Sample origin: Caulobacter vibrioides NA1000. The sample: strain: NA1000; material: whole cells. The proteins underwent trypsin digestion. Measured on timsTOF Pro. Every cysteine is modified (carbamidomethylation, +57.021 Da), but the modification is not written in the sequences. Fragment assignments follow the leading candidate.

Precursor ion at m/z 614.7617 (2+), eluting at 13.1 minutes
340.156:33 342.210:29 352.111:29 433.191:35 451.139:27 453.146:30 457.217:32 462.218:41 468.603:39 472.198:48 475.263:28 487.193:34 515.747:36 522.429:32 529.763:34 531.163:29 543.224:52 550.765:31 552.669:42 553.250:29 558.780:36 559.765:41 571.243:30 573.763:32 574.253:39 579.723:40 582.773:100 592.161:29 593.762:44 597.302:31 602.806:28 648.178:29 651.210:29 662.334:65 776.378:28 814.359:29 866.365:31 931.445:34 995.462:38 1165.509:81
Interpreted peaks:
- y5, 662.334
- y6, 776.378
- y9 2+, 571.243
- b4, 453.146
Best candidate: SM[Oxidation]AM[Oxidation]NEEEKK
Probability: 0.90
Elemental formula: C47H81N13O21S2
Theoretical neutral mass: 1227.5111 Da
Share of listed intensity explained: 10%
Bonds covered: 3 of 9
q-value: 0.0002
Organism: Caulobacter vibrioides
Residues whose order the peaks leave open: M2-M4, E6-K10